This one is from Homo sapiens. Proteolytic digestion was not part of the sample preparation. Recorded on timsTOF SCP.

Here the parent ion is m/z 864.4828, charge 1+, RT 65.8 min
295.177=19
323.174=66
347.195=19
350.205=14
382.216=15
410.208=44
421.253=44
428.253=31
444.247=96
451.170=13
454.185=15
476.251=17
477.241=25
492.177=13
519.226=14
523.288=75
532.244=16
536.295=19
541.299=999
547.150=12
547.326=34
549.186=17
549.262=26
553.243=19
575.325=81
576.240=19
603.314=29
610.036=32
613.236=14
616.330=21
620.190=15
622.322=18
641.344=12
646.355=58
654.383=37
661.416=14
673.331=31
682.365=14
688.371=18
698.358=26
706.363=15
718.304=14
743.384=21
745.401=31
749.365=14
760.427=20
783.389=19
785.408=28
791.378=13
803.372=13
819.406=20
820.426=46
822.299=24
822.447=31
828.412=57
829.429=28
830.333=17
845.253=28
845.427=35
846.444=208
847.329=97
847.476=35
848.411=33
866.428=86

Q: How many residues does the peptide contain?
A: Residue count: 9.

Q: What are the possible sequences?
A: (pyro)-QVLPPGASL
Match confidence: firm, 99%

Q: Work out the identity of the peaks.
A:
int PPGA 323.17
y4 347.20
int PPGAS 410.21
b4 421.25
y5 444.25
y6-H2O 523.29
y6 541.30
a6 547.33
b6 575.33
b7 646.36
y7 654.38
p-NH3 847.48